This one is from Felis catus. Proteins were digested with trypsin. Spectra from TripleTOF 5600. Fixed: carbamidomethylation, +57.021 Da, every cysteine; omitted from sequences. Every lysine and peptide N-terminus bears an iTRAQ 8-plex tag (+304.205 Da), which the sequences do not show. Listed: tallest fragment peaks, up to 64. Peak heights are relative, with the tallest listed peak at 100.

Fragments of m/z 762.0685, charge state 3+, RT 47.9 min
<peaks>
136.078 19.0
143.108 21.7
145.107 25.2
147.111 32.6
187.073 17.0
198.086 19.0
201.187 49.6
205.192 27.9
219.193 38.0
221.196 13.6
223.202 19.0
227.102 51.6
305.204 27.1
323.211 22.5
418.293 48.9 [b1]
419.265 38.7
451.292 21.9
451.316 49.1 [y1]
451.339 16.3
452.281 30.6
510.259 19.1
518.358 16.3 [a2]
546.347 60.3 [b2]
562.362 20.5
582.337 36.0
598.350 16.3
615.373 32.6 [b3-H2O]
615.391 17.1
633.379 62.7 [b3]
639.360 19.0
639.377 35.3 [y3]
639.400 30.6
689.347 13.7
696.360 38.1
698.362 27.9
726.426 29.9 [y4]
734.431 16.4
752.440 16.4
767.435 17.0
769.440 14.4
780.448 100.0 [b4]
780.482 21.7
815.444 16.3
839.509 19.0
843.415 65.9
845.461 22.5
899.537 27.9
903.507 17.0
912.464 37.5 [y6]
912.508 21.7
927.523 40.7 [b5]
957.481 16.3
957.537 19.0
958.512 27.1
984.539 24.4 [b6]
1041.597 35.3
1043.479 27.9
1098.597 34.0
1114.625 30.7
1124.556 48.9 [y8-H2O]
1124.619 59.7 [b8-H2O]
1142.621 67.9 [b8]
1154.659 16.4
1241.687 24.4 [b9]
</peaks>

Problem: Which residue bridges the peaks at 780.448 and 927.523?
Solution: The gap amounts to 147.075; the matching residue is phenylalanine (F) at residue mass 147.068.

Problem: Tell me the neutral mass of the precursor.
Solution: The value is 2283.184 Da, the product of (m/z − 1.00728) and 3.

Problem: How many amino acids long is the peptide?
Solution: It has 16 residues.

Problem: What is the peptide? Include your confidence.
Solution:
1. LQSFFGGTVMGESGMK: confident, 99%

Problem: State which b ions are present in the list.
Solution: b1, b2, b3, b4, b5, b6, b8 and b9.

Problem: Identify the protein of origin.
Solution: Integrin subunit alpha 3 (ITGA3, A0ABI7Z194), residues 806 to 821.